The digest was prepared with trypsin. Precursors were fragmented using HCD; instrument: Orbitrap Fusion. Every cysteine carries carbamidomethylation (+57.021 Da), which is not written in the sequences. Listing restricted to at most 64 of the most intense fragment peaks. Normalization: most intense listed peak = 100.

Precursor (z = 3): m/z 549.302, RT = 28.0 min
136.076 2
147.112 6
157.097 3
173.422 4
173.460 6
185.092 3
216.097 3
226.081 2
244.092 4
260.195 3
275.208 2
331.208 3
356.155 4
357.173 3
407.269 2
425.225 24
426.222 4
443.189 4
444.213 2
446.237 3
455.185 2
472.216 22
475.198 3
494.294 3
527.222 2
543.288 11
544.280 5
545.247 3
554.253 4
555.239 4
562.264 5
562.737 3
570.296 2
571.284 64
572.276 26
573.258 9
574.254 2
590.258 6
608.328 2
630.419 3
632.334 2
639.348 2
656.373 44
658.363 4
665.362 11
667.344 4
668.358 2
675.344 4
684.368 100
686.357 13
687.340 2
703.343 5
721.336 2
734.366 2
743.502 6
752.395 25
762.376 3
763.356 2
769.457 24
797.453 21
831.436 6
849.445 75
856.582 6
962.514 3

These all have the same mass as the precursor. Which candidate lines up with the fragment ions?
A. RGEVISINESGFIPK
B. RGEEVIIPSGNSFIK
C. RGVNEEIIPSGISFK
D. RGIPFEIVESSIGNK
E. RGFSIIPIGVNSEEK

The answer is RGEEVIIPSGNSFIK, option B. Matching the b and y ions to the spectrum gives 3 for A, 12 for B, 3 for C, 3 for D and 3 for E.

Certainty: very strong, 99%
Assigned peaks: b6 684.368, y8 849.445, b5 571.284, a6 656.373, y7 752.395, a7 769.457, y8 2+ 425.225, b4 472.216, b7 797.453, y6 665.362, a5 543.288, y1 147.112, int. PSGNSF 590.258, y8-H2O 831.436, int. PSGN 356.155, b5-NH3 554.253, int. PSGNS 443.189, b6-NH3 667.344, y2 260.195, int. PS-CO 157.097, int. PS 185.092, y4 494.294, y3 407.269, b4-NH3 455.185